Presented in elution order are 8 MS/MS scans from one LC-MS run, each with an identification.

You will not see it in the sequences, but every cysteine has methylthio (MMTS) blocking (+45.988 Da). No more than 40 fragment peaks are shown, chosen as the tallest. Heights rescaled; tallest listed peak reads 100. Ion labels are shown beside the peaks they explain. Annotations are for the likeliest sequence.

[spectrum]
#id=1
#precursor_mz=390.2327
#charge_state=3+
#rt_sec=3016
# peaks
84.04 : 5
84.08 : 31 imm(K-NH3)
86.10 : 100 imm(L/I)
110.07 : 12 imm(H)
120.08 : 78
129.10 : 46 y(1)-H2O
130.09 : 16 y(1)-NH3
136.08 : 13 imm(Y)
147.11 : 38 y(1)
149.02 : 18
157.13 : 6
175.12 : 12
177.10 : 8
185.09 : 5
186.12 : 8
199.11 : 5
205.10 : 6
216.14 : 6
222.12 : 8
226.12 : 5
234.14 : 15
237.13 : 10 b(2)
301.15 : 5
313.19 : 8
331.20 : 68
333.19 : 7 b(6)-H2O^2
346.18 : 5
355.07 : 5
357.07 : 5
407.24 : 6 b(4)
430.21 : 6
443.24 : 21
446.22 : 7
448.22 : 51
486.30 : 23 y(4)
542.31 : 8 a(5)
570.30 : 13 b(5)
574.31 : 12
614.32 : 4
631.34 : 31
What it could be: {"VHIGYIPNKK": "near certain"}

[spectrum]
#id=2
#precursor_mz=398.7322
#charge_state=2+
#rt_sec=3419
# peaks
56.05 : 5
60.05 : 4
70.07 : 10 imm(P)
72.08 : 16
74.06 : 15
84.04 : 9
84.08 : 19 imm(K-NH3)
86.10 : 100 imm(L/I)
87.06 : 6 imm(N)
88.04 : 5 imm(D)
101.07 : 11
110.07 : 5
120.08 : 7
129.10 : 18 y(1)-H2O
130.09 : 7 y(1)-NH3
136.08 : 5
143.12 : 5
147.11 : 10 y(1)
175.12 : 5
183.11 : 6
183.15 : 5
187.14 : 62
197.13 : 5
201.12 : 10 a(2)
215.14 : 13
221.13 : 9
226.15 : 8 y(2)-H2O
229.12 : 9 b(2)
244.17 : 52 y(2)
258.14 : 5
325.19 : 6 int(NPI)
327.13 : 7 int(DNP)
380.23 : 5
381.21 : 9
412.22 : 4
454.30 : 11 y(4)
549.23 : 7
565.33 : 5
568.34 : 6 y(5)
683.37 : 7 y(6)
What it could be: {"LDNPIPK": "near certain"}

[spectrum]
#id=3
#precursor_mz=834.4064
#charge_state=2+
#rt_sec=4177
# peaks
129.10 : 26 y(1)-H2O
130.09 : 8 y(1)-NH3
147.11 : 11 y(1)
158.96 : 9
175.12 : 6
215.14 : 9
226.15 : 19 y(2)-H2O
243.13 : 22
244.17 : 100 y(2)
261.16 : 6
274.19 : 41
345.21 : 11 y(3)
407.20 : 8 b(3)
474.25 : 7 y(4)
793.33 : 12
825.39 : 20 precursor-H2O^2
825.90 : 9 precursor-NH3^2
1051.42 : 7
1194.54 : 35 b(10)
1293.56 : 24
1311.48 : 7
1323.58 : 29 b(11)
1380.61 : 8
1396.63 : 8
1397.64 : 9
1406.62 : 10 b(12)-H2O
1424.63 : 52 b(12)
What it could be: {"YSRPQVSFNDETPK": "very likely"}

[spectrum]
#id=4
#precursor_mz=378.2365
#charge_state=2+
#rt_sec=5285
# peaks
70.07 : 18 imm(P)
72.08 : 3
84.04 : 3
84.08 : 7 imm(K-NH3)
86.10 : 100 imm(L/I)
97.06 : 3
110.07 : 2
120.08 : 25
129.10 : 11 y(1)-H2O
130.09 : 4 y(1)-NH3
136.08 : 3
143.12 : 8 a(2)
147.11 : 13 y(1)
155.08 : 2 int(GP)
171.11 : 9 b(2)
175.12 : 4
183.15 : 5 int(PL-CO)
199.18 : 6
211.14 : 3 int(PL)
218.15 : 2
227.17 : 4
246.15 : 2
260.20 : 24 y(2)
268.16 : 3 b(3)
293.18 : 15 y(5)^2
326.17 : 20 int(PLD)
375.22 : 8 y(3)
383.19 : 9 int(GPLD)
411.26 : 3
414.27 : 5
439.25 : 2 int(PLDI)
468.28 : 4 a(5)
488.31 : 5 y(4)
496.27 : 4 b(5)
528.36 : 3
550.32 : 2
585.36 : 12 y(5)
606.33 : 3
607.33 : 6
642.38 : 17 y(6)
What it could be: {"LGPLDIK": "near certain"}

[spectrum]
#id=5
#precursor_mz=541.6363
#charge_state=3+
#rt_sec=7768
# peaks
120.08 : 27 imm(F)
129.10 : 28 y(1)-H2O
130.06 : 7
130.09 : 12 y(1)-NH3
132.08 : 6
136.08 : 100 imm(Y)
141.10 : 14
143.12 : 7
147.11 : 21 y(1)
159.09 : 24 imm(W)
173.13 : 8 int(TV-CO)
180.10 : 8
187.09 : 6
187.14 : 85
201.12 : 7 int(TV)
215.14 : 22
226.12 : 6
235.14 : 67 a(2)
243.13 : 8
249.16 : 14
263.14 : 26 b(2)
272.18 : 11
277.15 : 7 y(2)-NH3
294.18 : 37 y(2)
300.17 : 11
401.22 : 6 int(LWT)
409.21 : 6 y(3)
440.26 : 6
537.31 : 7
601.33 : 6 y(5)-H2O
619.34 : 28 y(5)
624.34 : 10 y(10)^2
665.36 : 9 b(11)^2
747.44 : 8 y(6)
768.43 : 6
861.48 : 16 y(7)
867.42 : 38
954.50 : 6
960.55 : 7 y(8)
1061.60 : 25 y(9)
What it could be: {"VYLWTVNKPIDFK": "near certain"}

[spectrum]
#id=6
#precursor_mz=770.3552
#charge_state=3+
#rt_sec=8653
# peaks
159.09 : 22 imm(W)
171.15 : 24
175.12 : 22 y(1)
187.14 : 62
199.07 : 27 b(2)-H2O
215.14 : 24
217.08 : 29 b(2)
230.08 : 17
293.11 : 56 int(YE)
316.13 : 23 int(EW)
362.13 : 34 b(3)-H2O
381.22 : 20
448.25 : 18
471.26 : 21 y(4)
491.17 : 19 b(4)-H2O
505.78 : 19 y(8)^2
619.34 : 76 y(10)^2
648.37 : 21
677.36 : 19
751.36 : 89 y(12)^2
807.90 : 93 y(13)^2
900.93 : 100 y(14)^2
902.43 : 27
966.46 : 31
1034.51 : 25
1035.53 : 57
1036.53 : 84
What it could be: {"ESYEWLCDQVHVFRPAQR": "very likely"}

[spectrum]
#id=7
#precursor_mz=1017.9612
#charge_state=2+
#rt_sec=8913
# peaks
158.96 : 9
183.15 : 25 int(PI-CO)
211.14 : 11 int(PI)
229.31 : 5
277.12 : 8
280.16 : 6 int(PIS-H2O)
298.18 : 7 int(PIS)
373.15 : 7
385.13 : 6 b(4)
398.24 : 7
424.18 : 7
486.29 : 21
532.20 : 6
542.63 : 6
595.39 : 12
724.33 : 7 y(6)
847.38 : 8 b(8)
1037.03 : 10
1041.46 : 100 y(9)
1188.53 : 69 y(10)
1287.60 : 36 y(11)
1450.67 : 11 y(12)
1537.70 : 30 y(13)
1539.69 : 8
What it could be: {"DGDPISYVFPGYSTTEMR": "very likely"}

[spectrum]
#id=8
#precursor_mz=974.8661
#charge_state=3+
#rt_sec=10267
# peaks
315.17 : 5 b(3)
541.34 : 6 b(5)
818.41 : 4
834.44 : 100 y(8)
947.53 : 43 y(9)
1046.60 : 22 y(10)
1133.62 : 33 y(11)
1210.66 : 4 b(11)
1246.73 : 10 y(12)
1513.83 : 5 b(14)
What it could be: {"ISNILDKPLESVFGYISVLPGALSAYR": "very likely"}

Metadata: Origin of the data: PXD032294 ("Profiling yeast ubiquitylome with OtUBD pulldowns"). Source organism: Saccharomyces cerevisiae. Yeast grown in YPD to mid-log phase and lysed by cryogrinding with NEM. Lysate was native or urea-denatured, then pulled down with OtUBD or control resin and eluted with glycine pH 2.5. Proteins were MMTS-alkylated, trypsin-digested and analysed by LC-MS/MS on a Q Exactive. Sample conditions: material: whole cell lysate, affinity pulldown eluate; medium: YPD; time: mid-exponential phase. Digestion: trypsin. For these measurements the instrument was Q Exactive.